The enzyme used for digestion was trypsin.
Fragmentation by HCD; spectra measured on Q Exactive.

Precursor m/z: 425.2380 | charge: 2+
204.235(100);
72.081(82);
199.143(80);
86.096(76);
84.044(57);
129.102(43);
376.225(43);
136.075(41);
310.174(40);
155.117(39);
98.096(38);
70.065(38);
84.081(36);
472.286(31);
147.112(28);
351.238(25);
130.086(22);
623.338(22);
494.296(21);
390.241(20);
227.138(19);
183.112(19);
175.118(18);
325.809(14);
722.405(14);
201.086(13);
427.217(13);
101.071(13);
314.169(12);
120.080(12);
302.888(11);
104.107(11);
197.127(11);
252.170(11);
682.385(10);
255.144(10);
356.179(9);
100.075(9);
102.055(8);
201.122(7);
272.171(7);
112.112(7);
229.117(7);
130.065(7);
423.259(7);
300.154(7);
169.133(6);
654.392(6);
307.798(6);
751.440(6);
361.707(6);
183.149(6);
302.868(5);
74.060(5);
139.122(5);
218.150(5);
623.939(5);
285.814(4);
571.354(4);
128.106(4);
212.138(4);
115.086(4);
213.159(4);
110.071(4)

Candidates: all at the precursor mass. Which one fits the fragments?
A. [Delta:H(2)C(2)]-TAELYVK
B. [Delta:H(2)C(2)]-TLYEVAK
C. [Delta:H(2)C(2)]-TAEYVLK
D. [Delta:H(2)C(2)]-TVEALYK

D
The matched b and y ions number 3 for A, 4 for B, 3 for C and 10 for D.

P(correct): 0.85
Peak assignments:
72.08  V immonium
74.06  T immonium
84.04  E-H2O immonium
84.08  K-NH3 immonium
86.10  L/I immonium
100.08  a(1)
102.06  E immonium
129.10  y(1)-H2O
130.09  y(1)-NH3
136.08  Y immonium
147.11  y(1)
199.14  a(2)
227.14  b(2)
300.15  int VEA
310.17  y(2)
314.17  int EAL
356.18  b(3)
361.71  y(6)(2+)
423.26  y(3)
427.22  b(4)
494.30  y(4)
623.34  y(5)
722.41  y(6)